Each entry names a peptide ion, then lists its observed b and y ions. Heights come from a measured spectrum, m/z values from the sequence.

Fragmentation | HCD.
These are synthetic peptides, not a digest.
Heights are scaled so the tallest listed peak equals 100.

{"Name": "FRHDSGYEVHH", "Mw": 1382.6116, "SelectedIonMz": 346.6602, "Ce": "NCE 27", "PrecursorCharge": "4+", "ions": [[147.071, 7, "y2++"], [156.077, 100, "y1"], [196.606, 17, "y3++"], [221.121, 22, "b3++"], [278.635, 36, "b4++"], [293.136, 37, "y2"], [304.177, 25, "b2"], [322.151, 15, "b5++"], [342.659, 12, "y5++"], [350.662, 84, "b6++"], [371.169, 12, "y6++"], [392.204, 32, "y3"], [414.685, 17, "y7++"], [432.193, 28, "b7++"], [441.236, 33, "b3"], [496.715, 20, "b8++"], [521.247, 27, "y4"], [556.263, 14, "b4"], [700.316, 40, "b6"], [741.331, 11, "y6"], [863.379, 13, "b7"]]}

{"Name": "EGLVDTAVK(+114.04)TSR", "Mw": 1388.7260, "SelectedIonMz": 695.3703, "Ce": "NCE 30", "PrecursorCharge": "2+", "ions": [[175.119, 11, "y1"], [187.071, 63, "b2"], [262.151, 15, "y2"], [300.155, 95, "b3"], [363.199, 33, "y3"], [399.224, 10, "b4"], [438.749, 3, "y7++"], [514.251, 3, "b5"], [545.796, 5, "y9++"], [605.337, 55, "y4"], [615.298, 2, "b6"], [686.336, 3, "b7"], [704.405, 44, "y5"], [775.442, 43, "y6"], [876.490, 49, "y7"], [991.517, 100, "y8"], [1090.585, 25, "y9"]]}

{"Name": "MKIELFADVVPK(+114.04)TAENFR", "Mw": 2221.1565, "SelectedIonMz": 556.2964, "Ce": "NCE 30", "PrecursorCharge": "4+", "ions": [[175.119, 2, "y1"], [260.143, 1, "b2"], [322.187, 1, "y2"], [436.230, 3, "y3"], [474.747, 3, "b8++"], [490.251, 2, "y7++"], [502.269, 3, "b4"], [538.778, 100, "y8++"], [565.273, 3, "y4"], [588.312, 15, "y9++"], [615.353, 5, "b5"], [636.310, 4, "y5"], [695.360, 1, "y11++"], [737.358, 9, "y6"], [762.422, 4, "b6"], [833.459, 1, "b7"], [948.486, 8, "b8"], [979.496, 2, "y7"], [1047.554, 5, "b9"], [1076.548, 11, "y8"]]}

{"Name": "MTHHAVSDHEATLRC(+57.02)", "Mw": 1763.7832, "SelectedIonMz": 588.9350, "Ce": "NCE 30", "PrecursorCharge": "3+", "ions": [[370.154, 27, "b3"], [443.714, 30, "y7++"], [507.213, 11, "b4"], [508.722, 28, "b9++"], [544.743, 13, "y9++"], [549.281, 18, "y4"], [573.243, 45, "b10++"], [594.277, 11, "y10++"], [608.762, 11, "b11++"], [620.318, 66, "y5"], [629.796, 63, "y11++"], [698.325, 100, "y12++"], [749.361, 56, "y6"], [766.855, 32, "y13++"], [817.379, 15, "y14++"], [879.378, 21, "b8"], [1088.479, 8, "y9"]]}

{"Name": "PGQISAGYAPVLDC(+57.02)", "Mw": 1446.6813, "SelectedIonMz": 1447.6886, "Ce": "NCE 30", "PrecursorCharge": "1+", "ions": [[179.048, 8, "y1"], [283.140, 96, "b3"], [396.224, 56, "b4"], [407.159, 14, "y3"], [483.256, 21, "b5"], [554.293, 22, "b6"], [603.281, 100, "y5"], [611.315, 17, "b7"], [674.318, 37, "y6"], [774.378, 35, "b8"], [845.415, 60, "b9"], [942.468, 13, "b10"], [1041.536, 11, "b11"]]}

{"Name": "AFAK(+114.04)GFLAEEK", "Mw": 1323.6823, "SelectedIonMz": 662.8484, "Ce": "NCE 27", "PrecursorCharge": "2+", "ions": [[147.113, 7, "y1"], [219.113, 30, "b2"], [276.155, 15, "y2"], [290.150, 10, "b3"], [405.198, 9, "y3"], [476.235, 18, "y4"], [518.277, 26, "y8++"], [525.274, 6, "b9++"], [532.288, 21, "b4"], [553.796, 72, "y9++"], [589.309, 17, "b5"], [627.330, 21, "y10++"], [736.378, 16, "b6"], [793.409, 100, "y7"], [849.462, 7, "b7"], [920.499, 6, "b8"], [1035.547, 29, "y8"], [1049.542, 7, "b9"], [1106.584, 43, "y9"], [1178.584, 5, "b10"]]}

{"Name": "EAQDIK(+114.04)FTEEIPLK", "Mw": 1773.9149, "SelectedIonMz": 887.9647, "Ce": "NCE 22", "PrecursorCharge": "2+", "ions": [[147.113, 8, "y1"], [329.146, 8, "b3"], [357.250, 100, "y3"], [444.173, 15, "b4"], [470.334, 17, "y4"], [557.257, 22, "b5"], [599.376, 6, "y5"], [666.382, 7, "y10++"], [723.896, 7, "y11++"], [728.419, 11, "y6"], [787.925, 25, "y12++"], [799.394, 23, "b6"], [823.443, 9, "y13++"], [829.467, 25, "y7"], [946.463, 11, "b7"], [976.535, 48, "y8"], [1047.510, 5, "b8"], [1176.553, 3, "b9"], [1218.673, 59, "y9"], [1305.596, 10, "b10"], [1331.757, 11, "y10"], [1418.680, 49, "b11"], [1446.784, 16, "y11"], [1628.817, 3, "b13"]]}

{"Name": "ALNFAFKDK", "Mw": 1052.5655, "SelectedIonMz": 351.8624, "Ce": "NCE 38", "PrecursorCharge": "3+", "ions": [[147.113, 30, "y1"], [185.128, 17, "b2"], [262.140, 100, "y2"], [269.155, 2, "y4++"], [299.171, 7, "b3"], [304.674, 2, "y5++"], [378.208, 2, "y6++"], [390.235, 61, "y3"], [537.303, 41, "y4"], [608.340, 43, "y5"], [755.409, 9, "y6"], [869.452, 2, "y7"]]}

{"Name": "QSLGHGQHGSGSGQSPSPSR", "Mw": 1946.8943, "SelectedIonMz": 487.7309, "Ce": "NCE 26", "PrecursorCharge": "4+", "ions": [[175.119, 3, "y1"], [180.106, 4, "y3++"], [216.098, 3, "b2"], [223.622, 2, "y4++"], [262.151, 2, "y2"], [272.148, 53, "y5++"], [315.664, 9, "y6++"], [329.182, 1, "b3"], [359.204, 35, "y3"], [397.515, 6, "b13+++"], [440.201, 4, "b14+++"], [446.236, 24, "y4"], [469.212, 4, "b15+++"], [523.262, 1, "b5"], [543.289, 100, "y5"], [567.258, 4, "b12++"], [595.768, 41, "b13++"], [630.321, 25, "y6"], [659.798, 39, "b14++"], [703.314, 12, "b15++"], [845.401, 1, "b8"], [989.455, 1, "b10"]]}

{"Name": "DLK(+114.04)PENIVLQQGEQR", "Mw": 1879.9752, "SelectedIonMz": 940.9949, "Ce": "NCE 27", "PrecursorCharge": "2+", "ions": [[175.119, 2, "y1"], [303.178, 4, "y2"], [471.256, 68, "b3"], [489.242, 6, "y4"], [617.300, 7, "y5"], [697.352, 3, "b5"], [705.870, 11, "y12++"], [745.359, 11, "y6"], [811.394, 1, "b6"], [826.939, 21, "y13++"], [858.443, 16, "y7"], [924.479, 5, "b7"], [957.511, 17, "y8"], [1023.547, 4, "b8"], [1070.595, 5, "y9"], [1136.631, 2, "b9"], [1184.638, 6, "y10"], [1264.690, 2, "b10"], [1313.681, 2, "y11"], [1392.748, 2, "b11"], [1410.734, 100, "y12"]]}